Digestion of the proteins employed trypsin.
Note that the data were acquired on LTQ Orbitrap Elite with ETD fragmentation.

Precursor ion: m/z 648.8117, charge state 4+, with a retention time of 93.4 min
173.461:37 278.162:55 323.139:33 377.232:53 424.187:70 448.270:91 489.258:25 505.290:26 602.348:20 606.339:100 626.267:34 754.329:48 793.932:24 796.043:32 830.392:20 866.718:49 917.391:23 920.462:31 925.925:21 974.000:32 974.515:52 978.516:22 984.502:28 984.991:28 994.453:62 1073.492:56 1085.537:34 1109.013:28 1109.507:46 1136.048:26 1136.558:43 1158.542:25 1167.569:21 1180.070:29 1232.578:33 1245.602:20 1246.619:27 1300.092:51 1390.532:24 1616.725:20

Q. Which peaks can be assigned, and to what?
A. 278.162 is z(2), 377.232 is z(3), 448.270 is z(4), 505.290 is z(5), 606.339 is z(6), 489.258 is z(9)²⁺, 602.348 is z(11)²⁺, 920.462 is z(16)²⁺, 984.502 is z(17)²⁺, 1085.537 is z(19)²⁺, 1136.048 is z(20)²⁺, 830.392 is z(22)³⁺, 323.139 is c(3), 424.187 is c(4), 626.267 is c(6), 754.329 is c(7), 917.391 is c(8), 1616.725 is c(14), 925.925 is c(16)²⁺, 994.453 is c(17)²⁺, 1073.492 is c(19)²⁺, 1109.013 is c(20)²⁺, 1158.542 is c(21)²⁺, 978.516 is z(9)+H, 1109.507 is c(20)²⁺+i, 1136.558 is z(20)²⁺+i

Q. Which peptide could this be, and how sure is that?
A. SMSTAMQYC[+57.0215]QQGLIHPHTGAVFK (99%)